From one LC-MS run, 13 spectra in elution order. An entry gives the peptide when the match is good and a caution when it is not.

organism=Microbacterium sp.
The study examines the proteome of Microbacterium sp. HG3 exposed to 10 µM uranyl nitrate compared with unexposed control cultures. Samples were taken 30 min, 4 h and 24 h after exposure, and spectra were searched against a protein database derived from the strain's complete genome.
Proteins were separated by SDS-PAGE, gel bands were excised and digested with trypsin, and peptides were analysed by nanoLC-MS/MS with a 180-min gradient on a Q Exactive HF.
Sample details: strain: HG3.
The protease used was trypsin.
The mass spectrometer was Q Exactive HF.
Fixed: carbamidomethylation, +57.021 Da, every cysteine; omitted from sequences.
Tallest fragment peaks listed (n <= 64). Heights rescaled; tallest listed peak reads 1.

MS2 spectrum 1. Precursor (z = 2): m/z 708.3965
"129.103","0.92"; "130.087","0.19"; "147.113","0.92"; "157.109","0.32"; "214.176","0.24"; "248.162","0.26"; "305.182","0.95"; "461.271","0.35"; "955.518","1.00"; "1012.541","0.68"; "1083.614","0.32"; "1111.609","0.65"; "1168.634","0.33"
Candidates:
  RPLLATSTDGVGTK [0.90]
Cleavages seen: 5 of 13
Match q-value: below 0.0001
Order not fixed by the main ion series: R1-D9
Ion assignments:
955.518 → b9
305.182 → y3
129.103 → y1-H2O
147.113 → y1
1012.541 → b10
1111.609 → b11
461.271 → y5
1168.634 → b12
1083.614 → a11
248.162 → y2
130.087 → y1-NH3

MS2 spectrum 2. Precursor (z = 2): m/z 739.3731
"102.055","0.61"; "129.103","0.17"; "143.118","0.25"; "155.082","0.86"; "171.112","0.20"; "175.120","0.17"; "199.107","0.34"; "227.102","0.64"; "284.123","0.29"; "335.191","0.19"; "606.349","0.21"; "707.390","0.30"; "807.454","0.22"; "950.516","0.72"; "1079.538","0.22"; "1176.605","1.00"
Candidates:
  ATEPESGVTTGISTK [0.90]
Cleavages seen: 6 of 14
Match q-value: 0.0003
Order not fixed by the main ion series: A1-E3, S6-V8, T10-I12, S13-K15
Ion assignments:
1176.605 → y12
155.082 → b2-H2O
950.516 → y10
227.102 → internal EP
102.055 → E immonium
199.107 → internal EP-CO
707.390 → y7
284.123 → b3-H2O
143.118 → internal GI-CO
1079.538 → y11
606.349 → y6
171.112 → internal GI
335.191 → y3
129.103 → y1-H2O

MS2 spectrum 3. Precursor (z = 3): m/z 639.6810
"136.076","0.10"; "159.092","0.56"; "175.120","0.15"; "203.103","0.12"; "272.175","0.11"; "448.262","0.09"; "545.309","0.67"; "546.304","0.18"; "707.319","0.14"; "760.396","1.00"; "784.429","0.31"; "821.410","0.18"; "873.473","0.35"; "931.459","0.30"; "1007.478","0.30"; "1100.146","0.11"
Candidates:
  LRDITANM[Oxidation]LISQPSVSR [0.80]
  LRDITSNMLISQPSVSR [0.10]
Ion assignments under the best match:
760.396 → y7
545.309 → y5
873.473 → y8
784.429 → b7
931.459 → b8
175.120 → y1

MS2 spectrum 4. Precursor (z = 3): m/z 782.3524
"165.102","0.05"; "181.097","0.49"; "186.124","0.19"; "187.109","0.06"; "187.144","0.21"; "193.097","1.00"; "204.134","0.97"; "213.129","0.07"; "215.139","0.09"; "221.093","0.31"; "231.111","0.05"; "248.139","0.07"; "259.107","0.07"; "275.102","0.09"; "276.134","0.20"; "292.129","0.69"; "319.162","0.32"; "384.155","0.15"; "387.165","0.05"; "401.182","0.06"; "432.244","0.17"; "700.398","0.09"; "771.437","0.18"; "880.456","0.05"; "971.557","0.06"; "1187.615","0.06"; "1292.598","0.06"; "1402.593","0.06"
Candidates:
  GYYQFQTTM[Oxidation]DVDRYEIDGK [0.90]
Cleavages seen: 6 of 18
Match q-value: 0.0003
Order not fixed by the main ion series: G1-Y2, Q4-D12, R13-E15, G18-K19
Ion assignments:
193.097 → a2
204.134 → y2
292.129 → internal YQ
319.162 → y3
221.093 → b2
276.134 → internal QF
186.124 → y2-H2O
432.244 → y4
384.155 → b3
248.139 → internal QF-CO
187.109 → y2-NH3
880.456 → y7

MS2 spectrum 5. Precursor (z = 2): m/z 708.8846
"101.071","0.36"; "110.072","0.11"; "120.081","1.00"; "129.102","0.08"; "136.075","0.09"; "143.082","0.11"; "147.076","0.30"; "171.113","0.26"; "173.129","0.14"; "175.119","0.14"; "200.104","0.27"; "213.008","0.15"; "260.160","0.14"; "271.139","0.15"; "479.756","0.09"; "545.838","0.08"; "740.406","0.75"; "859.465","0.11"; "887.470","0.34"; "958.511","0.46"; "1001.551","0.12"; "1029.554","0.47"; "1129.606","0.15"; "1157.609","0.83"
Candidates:
  ARLEAAQFAAQLGA [0.90]
Cleavages seen: 6 of 13
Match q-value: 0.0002
Order not fixed by the main ion series: A1-Q7, G13-A14
Ion assignments:
120.081 → F immonium
1157.609 → b11
740.406 → b7
1029.554 → b10
958.511 → b9
101.071 → Q immonium
887.470 → b8
147.076 → y2
200.104 → internal AQ
171.113 → internal LG
1129.606 → a11
271.139 → internal AAQ
260.160 → y3
1001.551 → a10
143.082 → internal AA
479.756 → b9++

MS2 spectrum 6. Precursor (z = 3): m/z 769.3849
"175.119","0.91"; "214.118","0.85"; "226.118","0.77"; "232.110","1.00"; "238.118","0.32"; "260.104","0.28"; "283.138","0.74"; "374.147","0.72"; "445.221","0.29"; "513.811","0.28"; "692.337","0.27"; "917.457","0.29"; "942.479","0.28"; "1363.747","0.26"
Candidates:
  GGVCVGGCFLTGDVRPSEAVLR [0.60]
Ion assignments:
232.110 → internal VC-CO
175.119 → y1
214.118 → b3
374.147 → b4
917.457 → y17++
260.104 → internal VC
513.811 → y9++

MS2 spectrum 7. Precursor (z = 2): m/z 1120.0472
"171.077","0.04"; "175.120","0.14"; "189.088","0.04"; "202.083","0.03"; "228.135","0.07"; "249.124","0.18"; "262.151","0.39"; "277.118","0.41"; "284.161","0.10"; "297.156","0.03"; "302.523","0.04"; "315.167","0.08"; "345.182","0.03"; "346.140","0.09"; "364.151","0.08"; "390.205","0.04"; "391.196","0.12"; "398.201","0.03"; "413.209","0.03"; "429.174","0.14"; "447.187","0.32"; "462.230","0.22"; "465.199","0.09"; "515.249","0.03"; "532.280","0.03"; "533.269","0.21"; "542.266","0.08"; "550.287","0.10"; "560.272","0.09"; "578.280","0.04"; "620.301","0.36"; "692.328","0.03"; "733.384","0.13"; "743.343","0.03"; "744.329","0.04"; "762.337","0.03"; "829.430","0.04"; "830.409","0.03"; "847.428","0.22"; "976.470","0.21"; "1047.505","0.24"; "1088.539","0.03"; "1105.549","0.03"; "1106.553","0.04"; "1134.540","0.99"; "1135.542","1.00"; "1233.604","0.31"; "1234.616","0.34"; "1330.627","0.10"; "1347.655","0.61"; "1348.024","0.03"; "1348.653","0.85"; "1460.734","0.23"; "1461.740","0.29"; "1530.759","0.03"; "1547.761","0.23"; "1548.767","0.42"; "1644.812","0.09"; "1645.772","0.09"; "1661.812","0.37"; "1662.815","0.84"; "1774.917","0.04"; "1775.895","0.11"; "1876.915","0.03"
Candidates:
  FESTINSLNVSAENLSAAESR [0.99]
Cleavages seen: 19 of 20
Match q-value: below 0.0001
Order not fixed by the main ion series: F1-E2
Ion assignments:
1135.542 → y11 isotope
1134.540 → y11
1348.653 → y13 isotope
1347.655 → y13
1548.767 → y15 isotope
277.118 → b2
262.151 → y2
1661.812 → y16
620.301 → y6
1234.616 → y12 isotope
447.187 → b4-H2O
1233.604 → y12
1461.740 → y14 isotope
1047.505 → y10
1460.734 → y14
1547.761 → y15
462.230 → y4
847.428 → y8
976.470 → y9
533.269 → y5
249.124 → a2
175.120 → y1
733.384 → y7
391.196 → y3
550.287 → a5
1330.627 → y13-NH3
560.272 → b5-H2O
465.199 → b4
346.140 → b3-H2O
364.151 → b3
315.167 → internal INS
228.135 → internal IN
189.088 → internal ST
578.280 → b5
1774.917 → y17
171.077 → internal ST-H2O
1530.759 → y15-NH3
1088.539 → b10-NH3
202.083 → internal NS
762.337 → b7-NH3
297.156 → internal INS-H2O
830.409 → y8-NH3
692.328 → b6
1105.549 → b10

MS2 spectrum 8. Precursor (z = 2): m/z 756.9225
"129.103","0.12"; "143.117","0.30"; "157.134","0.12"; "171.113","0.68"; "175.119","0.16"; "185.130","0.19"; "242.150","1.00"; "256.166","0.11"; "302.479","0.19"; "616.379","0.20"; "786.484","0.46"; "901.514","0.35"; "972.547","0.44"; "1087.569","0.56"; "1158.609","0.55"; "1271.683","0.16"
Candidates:
  AVALADADGLGAVTIR [0.99]
Cleavages seen: 9 of 15
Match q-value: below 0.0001
Order not fixed by the main ion series: A1-V2, G9-L10, G11-I15
Ion assignments:
242.150 → b3
171.113 → b2
1087.569 → y11
1158.609 → y12
786.484 → y8
972.547 → y10
901.514 → y9
143.117 → a2
616.379 → y6
185.130 → internal AL
1271.683 → y13
175.119 → y1
157.134 → internal AL-CO
256.166 → internal ALA

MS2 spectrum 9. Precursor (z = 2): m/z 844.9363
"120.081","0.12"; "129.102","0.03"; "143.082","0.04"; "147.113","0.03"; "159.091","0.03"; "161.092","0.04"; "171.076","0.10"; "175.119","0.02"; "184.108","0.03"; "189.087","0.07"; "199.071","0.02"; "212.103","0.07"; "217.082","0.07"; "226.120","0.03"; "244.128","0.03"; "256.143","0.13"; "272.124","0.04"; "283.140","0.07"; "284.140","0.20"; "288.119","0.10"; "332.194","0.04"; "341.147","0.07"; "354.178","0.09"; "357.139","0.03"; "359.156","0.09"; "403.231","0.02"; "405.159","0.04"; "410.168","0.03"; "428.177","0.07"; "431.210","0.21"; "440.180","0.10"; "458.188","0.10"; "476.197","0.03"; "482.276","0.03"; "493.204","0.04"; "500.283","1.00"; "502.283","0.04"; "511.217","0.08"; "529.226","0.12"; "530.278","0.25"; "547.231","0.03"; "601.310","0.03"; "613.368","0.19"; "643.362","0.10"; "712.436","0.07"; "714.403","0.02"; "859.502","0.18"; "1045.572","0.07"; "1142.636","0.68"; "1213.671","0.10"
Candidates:
  TSTDAAPWFVIPANAK [0.99]
Cleavages seen: 12 of 15
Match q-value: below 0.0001
Order not fixed by the main ion series: T1-S2, T3-D4, N14-A15
Ion assignments:
500.283 → y5
1142.636 → y10
530.278 → internal PWFV
431.210 → internal PWF
284.140 → internal PW
613.368 → y6
859.502 → y8
256.143 → internal PW-CO
529.226 → b6-H2O
120.081 → F immonium
458.188 → b5-H2O
288.119 → internal TDA
643.362 → internal PWFVI
1213.671 → y11
171.076 → b2-H2O
354.178 → internal PANA
359.156 → internal TDAA
712.436 → y7
217.082 → internal TD
1045.572 → y9
283.140 → internal PAN
189.087 → b2
405.159 → b4
143.082 → internal AA
332.194 → y3
161.092 → a2
272.124 → b3-H2O
159.091 → W immonium
476.197 → b5
547.231 → b6
129.102 → y1-H2O
147.113 → y1
403.231 → y4
199.071 → internal TD-H2O

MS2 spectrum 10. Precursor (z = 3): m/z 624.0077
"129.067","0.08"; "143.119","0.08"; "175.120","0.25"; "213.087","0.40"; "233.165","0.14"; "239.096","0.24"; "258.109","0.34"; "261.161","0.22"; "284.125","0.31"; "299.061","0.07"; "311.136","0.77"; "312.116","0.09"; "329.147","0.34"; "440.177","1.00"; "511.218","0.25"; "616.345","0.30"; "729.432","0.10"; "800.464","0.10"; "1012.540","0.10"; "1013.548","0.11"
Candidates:
  FLVVDAAAAPDAIAEQIR [0.90]
Cleavages seen: 6 of 17
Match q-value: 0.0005
Order not fixed by the main ion series: F1-L2, V3-A9, P10-D11, A14-I17
Ion assignments:
311.136 → internal AEQ-H2O
329.147 → internal AEQ
258.109 → internal DAA
284.125 → internal APD
616.345 → y5
175.120 → y1
261.161 → b2
233.165 → a2
1013.548 → y9 isotope
729.432 → y6
800.464 → y7
1012.540 → y9

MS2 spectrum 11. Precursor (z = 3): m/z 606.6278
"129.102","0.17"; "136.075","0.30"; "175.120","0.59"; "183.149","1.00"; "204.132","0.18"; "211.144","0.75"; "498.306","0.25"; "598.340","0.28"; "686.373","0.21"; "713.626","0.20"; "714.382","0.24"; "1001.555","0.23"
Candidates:
  RDLISEFDDEYFLR [0.90]
Cleavages seen: 4 of 13
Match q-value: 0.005
Order not fixed by the main ion series: R1-I4, S5-E6, F7-E10, Y11-L13
Ion assignments:
175.120 → y1
136.075 → Y immonium
598.340 → y4
498.306 → b4
714.382 → b6

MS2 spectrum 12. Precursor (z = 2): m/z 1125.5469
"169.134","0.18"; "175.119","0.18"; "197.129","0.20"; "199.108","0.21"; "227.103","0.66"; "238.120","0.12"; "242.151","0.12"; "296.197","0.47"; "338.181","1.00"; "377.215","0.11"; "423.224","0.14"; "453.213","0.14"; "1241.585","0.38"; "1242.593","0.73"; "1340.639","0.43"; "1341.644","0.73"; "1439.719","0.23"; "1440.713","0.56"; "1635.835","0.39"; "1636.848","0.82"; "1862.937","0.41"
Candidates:
  ETASPEPVVVFDNDALLDYR [0.90]
Cleavages seen: 7 of 19
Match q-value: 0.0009
Order not fixed by the main ion series: E1-E6, P7-V8, F11-L17
Ion assignments:
338.181 → y2
296.197 → internal PVV
1340.639 → y11
1635.835 → y14
1241.585 → y10
1439.719 → y12
175.119 → y1
423.224 → internal PEPV
453.213 → y3

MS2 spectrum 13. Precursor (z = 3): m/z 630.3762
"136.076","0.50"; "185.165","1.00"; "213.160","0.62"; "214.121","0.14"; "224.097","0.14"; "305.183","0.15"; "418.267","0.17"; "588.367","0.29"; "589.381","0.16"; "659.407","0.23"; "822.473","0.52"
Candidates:
  LVLTAAAAAATLYAGILGTK [0.90]
Cleavages seen: 6 of 19
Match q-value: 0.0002
Order not fixed by the main ion series: L1-V2, L3-L12, G15-I16, G18-K20
Ion assignments:
185.165 → a2
213.160 → b2
822.473 → y8
136.076 → Y immonium
588.367 → y6
659.407 → y7
418.267 → y4
305.183 → y3
214.121 → internal AAA